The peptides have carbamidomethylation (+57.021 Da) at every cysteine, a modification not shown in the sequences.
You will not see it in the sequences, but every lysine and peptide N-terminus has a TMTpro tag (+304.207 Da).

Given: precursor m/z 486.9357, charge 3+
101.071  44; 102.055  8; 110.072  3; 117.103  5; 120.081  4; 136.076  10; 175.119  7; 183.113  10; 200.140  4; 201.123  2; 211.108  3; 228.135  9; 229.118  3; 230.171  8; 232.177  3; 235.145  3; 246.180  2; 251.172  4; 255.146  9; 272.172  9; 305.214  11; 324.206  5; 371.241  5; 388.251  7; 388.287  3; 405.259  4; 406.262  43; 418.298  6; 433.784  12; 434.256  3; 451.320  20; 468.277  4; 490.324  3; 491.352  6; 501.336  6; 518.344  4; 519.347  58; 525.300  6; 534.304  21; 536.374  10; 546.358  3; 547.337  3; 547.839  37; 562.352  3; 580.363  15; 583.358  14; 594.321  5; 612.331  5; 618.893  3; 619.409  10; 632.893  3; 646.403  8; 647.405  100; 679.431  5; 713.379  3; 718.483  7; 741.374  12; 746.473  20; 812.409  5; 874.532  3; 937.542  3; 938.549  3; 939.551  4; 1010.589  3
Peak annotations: y1 = 175.119, y2 = 272.172, y3 = 371.241, y4 = 534.304, b1 = 468.277, b2 = 525.300, b3 = 612.331, b4 = 741.374, b5 = 812.409, y2-NH3 = 255.146, b3-H2O = 594.321, a4 = 713.379, imm E = 102.055, imm Y = 136.076, tag ion = 305.214
Suggested sequence: YGSEAIYVPR
Confidence: high
Also possible: none found
Modifications: only the fixed ones
Monoisotopic mass: 1457.7839 Da
Error: +0.9 ppm
Backbone bonds with an ion: 9 of 9
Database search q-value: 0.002
Residues the ladder does not order: none

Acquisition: Source species: Arabidopsis thaliana. Sample details: material: seedlings; medium: MS solid medium. Proteolysis was carried out with trypsin. Note that the data were acquired on Q Exactive HF with HCD fragmentation.